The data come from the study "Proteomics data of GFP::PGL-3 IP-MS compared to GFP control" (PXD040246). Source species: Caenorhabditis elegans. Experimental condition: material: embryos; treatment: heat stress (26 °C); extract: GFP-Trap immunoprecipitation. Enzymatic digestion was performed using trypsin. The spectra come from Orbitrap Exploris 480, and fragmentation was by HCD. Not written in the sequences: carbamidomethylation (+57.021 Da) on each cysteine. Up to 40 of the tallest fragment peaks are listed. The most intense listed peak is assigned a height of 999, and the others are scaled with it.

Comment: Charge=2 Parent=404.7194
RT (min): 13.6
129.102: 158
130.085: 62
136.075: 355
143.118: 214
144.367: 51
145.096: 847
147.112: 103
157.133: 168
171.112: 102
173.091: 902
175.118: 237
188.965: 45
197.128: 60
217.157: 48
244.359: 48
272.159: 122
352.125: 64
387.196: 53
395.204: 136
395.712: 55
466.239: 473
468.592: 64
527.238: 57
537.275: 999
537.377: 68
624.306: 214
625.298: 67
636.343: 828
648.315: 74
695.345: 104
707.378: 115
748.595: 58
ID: TAVAAGYR (prob. 99%)
Modified residues: none; Chemical formula: C35H57N11O11; Error: +0.4 ppm; Bonds covered: 6 of 7; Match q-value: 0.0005; Protein match: NADP-dependent oxidoreductase domain-containing protein (CELE_Y39G8B.1, Q9NAI5); Organism: Caenorhabditis elegans; Measured neutral mass: 807.424 Da; Order taken from the database: G6-Y7
Peaks accounted for: 136.075 imm. Y, 143.118 int AV-CO, 145.096 a2, 171.112 int AV, 173.091 b2, 175.118 y1, 272.159 b3, 395.204 y3, 395.712 precursor-H2O(2+), 466.239 y4, 537.275 y5, 636.343 y6, 707.378 y7